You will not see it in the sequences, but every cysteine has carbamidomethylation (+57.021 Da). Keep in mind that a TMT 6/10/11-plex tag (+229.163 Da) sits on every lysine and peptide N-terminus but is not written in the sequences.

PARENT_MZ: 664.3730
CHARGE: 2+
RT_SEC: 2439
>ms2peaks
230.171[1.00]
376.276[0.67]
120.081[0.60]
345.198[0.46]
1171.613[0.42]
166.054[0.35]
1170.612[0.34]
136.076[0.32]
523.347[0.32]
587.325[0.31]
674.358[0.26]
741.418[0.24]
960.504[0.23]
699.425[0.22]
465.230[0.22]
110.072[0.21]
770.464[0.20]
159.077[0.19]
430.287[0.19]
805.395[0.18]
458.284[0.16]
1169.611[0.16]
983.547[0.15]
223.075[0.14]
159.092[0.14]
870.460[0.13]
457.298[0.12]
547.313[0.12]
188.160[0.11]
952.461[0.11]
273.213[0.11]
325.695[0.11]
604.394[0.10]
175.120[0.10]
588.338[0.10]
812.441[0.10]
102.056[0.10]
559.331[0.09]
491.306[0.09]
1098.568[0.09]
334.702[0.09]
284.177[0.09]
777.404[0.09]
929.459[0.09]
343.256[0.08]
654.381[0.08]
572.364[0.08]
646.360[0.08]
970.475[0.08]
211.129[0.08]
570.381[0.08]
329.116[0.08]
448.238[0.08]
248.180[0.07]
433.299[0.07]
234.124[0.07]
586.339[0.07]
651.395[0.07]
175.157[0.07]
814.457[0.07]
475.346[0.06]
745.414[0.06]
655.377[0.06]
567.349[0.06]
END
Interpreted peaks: 376.276 = y1 | 523.347 = y2 | 654.381 = y3 | 741.418 = y4 | 870.460 = y5 | 983.547 = y6 | 345.198 = b1 | 458.284 = b2 | 587.325 = b3 | 674.358 = b4 | 805.395 = b5 | 952.461 = b6 | 430.287 = a2 | 559.331 = a3 | 646.360 = a4 | 777.404 = a5 | 102.056 = immonium E | 120.081 = immonium F | 230.171 = intact tag
Best candidate: DLESMFK
Match confidence: near certain, 99%
Competing matches: n/a
Mass error: +4.2 ppm
Explained intensity: 47%
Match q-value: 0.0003
Source protein: EF-hand domain-containing protein D1 (EFHD1, Q9BUP0)
Protein positions: 94-100
Observed mass: 1326.731 Da

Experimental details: Species: Homo sapiens. Quantitative proteomics comparing synovial tissue from rheumatoid arthritis and osteoarthritis patients undergoing joint replacement. Patient samples were pooled into three groups per disease, TMT-labelled, combined into one multiplex and fractionated by high pH reversed phase; each run is one fraction of the mixed sample. Experimental condition: run type: fraction series; material: synovial tissue; mixed groups: rheumatoid arthritis pools and osteoarthritis pools; extract: high pH reversed-phase peptide fraction. Protease used: trypsin. Recorded with HCD fragmentation (instrument: Q Exactive).